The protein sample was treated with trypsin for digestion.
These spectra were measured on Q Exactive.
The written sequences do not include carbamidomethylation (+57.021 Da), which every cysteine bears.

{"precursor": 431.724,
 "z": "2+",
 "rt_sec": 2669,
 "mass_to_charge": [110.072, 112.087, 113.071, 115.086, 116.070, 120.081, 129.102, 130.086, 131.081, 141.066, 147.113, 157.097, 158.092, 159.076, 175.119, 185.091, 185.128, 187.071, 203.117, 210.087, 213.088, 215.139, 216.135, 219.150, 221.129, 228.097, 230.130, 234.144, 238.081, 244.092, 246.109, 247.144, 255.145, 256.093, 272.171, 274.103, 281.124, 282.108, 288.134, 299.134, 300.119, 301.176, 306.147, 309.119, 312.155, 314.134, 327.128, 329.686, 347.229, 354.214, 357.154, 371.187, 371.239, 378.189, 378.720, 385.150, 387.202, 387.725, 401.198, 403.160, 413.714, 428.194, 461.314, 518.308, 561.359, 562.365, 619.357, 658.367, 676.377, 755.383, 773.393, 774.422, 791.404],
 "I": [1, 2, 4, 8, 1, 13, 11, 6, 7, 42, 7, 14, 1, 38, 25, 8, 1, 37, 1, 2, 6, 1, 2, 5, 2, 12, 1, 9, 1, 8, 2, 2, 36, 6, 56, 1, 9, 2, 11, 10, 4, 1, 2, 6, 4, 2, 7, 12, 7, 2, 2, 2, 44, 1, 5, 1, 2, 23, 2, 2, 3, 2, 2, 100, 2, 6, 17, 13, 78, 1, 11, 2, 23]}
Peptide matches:
- ADGTFVPR | near certain, 99%
Elemental formula: C38H59N11O12; Theoretical neutral mass: 861.4345 Da; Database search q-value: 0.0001; Measured neutral mass: 861.433 Da
Fragment matches: {"112.087": "immonium R-NH3", "120.081": "immonium F", "158.092": "y1-NH3", "159.076": "a2", "175.119": "y1", "187.071": "b2", "219.150": "int. FV-CO", "244.092": "b3", "247.144": "int. FV", "255.145": "y2-NH3", "256.093": "int. DGT-H2O", "272.171": "y2", "274.103": "int. DGT", "288.134": "int. GTF-H2O", "301.176": "y5-H2O++", "306.147": "int. GTF", "327.128": "b4-H2O", "329.686": "y6-H2O++", "354.214": "y3-NH3", "371.239": "y3", "387.202": "y7-H2O++", "518.308": "y4", "619.357": "y5", "658.367": "y6-H2O", "676.377": "y6", "773.393": "y7-H2O", "791.404": "y7"}